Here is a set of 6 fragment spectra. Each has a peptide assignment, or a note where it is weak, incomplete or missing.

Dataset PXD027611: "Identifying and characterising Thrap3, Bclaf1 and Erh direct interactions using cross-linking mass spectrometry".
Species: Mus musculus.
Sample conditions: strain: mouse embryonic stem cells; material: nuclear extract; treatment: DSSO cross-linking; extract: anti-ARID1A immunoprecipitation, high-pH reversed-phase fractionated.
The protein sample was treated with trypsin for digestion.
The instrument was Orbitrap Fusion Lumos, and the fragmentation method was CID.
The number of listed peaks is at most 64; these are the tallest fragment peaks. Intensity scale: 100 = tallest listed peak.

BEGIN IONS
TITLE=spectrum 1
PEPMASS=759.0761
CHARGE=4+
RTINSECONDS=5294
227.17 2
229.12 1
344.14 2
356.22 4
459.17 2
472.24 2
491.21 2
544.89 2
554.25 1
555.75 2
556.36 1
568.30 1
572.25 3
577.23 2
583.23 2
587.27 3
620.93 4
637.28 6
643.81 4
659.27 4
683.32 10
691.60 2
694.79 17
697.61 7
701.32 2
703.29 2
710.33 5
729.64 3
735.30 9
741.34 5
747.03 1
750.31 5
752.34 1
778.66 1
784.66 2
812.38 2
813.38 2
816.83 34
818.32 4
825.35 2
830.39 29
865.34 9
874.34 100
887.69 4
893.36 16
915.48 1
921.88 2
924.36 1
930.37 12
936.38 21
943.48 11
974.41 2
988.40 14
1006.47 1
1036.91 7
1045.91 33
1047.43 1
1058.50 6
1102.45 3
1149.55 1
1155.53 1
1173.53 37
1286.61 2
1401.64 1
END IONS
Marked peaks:
* 556.36 = y4
* 555.75 = y8++
* 637.28 = y9++
* 694.79 = y10++
* 816.83 = y12++
* 544.89 = y12+++
* 874.34 = y13++
* 583.23 = y13+++
* 620.93 = y14+++
* 988.40 = y15++
* 659.27 = y15+++
* 1045.91 = y16++
* 697.61 = y16+++
* 1102.45 = y17++
* 735.30 = y17+++
* 893.36 = y21+++
* 936.38 = y22+++
* 227.17 = b2
* 356.22 = b3
* 568.30 = b5
* 683.32 = b6
* 830.39 = b7
* 943.48 = b8
* 1058.50 = b9
* 1173.53 = b10
* 1286.61 = b11
* 1401.64 = b12
* 710.33 = y11-H3PO4++
* 750.31 = y11-H2O++
* 825.35 = y13-H3PO4++
* 865.34 = y13-H2O++
* 921.88 = y14-H2O++
* 1036.91 = y16-H2O++
* 812.38 = b7-H2O
* 1155.53 = b10-H2O
* 915.48 = a8
* 229.12 = internal-LD
* 344.14 = internal-LDD
* 459.17 = internal-DDLD
* 491.21 = internal-DDFL
* 703.29 = internal-PDDFLD
First choice: IIEPDDFLDDLDDEDYEEDT(+79.97)PKRR
P(correct): 0.90
Mass error: -1.9 ppm
Explained intensity: 87%
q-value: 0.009
Organism: Mus musculus

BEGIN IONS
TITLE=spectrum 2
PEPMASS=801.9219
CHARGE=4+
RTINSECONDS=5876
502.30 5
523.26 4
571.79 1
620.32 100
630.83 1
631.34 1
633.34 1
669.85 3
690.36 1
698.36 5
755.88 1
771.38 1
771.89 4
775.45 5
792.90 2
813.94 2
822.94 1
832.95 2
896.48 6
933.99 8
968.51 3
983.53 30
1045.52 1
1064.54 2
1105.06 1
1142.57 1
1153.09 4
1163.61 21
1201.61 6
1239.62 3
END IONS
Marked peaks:
* 1045.52 = y9
* 523.26 = y9++
* 1142.57 = y10
* 571.79 = y10++
* 1239.62 = y11
* 620.32 = y11++
* 669.85 = y12++
* 698.36 = y13++
* 771.89 = y14++
* 1153.09 = y22++
* 1201.61 = y23++
* 968.51 = y28+++
* 690.36 = b7
* 502.30 = internal-PPPPI
First choice: MGLPPPPIPPPPPLSSSFGVPPPPPGIHYQH
P(correct): 0.90
Mass error: -1.4 ppm
Explained intensity: 62%
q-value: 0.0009
Organism: Mus musculus
Termini: one end was not made by the enzyme

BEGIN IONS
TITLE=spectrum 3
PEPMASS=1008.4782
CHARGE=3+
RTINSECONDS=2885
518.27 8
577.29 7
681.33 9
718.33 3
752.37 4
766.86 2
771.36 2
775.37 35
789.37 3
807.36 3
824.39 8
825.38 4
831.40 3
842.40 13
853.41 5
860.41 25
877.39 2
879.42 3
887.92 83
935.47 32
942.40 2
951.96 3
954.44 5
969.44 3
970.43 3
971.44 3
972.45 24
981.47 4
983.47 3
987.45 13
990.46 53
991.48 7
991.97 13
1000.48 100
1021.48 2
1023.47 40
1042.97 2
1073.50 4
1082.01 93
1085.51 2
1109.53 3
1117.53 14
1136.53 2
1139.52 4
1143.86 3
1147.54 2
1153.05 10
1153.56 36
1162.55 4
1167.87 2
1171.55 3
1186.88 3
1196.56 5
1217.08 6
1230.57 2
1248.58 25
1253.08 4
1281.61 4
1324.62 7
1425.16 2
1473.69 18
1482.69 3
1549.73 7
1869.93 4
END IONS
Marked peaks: no assignments
First choice: no reliable match

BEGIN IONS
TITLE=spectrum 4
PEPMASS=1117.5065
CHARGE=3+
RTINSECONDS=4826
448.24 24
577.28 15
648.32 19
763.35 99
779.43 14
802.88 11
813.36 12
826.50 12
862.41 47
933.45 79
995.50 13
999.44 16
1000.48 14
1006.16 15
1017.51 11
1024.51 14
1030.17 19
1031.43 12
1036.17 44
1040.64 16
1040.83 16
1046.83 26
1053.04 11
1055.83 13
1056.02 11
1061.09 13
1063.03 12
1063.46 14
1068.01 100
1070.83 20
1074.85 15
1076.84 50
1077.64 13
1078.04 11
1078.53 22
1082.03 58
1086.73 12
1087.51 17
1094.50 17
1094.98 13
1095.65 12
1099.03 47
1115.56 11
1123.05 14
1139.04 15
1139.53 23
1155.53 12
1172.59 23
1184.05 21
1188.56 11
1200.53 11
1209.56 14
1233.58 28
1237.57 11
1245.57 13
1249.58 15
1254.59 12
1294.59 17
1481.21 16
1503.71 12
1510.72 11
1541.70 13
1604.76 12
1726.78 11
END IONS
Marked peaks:
* 1094.50 = y10
* 577.28 = b11++
* 1726.78 = b17
First choice: TGPAGSEYRHPGASDRSQ(+0.98)PTAMNSIMETGNTK as its M+1 isotope
P(correct): 0.20
Alternatives: TGPAGSEYRHPGASDRSQPTAMN(+0.98)SIMETGNTK as its M+1 isotope (prob. 0.15); TGPAGSEYRHPGASDRSQPTAMNSIMETGNTK as its M+2 isotope (prob. 0.10); TGPAGSEYRHPGASDRSQPTAMNSIMETGN(+0.98)TK as its M+1 isotope (prob. 0.10)

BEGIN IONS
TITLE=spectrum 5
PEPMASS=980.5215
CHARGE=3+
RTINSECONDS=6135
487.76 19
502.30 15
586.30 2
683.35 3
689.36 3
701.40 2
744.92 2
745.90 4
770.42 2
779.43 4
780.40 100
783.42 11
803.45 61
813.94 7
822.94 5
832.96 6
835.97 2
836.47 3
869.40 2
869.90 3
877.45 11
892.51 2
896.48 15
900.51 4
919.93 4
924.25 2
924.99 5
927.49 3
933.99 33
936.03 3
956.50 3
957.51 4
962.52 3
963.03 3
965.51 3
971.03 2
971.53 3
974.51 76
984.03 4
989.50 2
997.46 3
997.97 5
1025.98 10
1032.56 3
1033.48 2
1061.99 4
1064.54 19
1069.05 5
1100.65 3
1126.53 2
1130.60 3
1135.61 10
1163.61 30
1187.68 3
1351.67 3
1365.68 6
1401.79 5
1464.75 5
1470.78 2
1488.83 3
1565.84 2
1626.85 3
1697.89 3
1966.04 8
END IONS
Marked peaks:
* 586.30 = y5
* 683.35 = y6
* 780.40 = y7
* 877.45 = y8
* 974.51 = y9
* 487.76 = y9++
* 1130.60 = y11
* 1069.05 = y21++
* 803.45 = b8
* 900.51 = b9
* 1401.79 = b14
* 1488.83 = b15
* 1966.04 = b20
* 502.30 = internal-PPPPI
First choice: MGLPPPPIPPPPPLSSSFGVPPPPPGIHY
P(correct): 0.90
Mass error: -1.0 ppm
Explained intensity: 54%
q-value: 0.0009
Organism: Mus musculus
Termini: one end was not made by the enzyme

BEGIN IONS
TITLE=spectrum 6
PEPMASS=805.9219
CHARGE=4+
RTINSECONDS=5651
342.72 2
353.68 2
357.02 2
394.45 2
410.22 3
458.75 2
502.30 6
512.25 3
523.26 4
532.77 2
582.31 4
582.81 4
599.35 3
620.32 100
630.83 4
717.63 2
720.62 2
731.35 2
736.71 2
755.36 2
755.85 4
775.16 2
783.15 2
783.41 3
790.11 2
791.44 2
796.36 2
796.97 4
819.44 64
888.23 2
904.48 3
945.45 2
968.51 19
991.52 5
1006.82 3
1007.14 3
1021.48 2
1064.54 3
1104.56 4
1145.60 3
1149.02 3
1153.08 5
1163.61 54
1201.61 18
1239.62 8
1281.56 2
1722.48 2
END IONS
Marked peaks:
* 523.26 = y9++
* 1239.62 = y11
* 620.32 = y11++
* 1104.56 = y21++
* 736.71 = y21+++
* 1153.08 = y22++
* 1201.61 = y23++
* 968.51 = y28+++
* 512.25 = b5
* 819.44 = b8
* 502.30 = internal-PPPPI
* 599.35 = internal-PPPPIP
First choice: M(+15.99)GLPPPPIPPPPPLSSSFGVPPPPPGIHYQH
P(correct): 0.60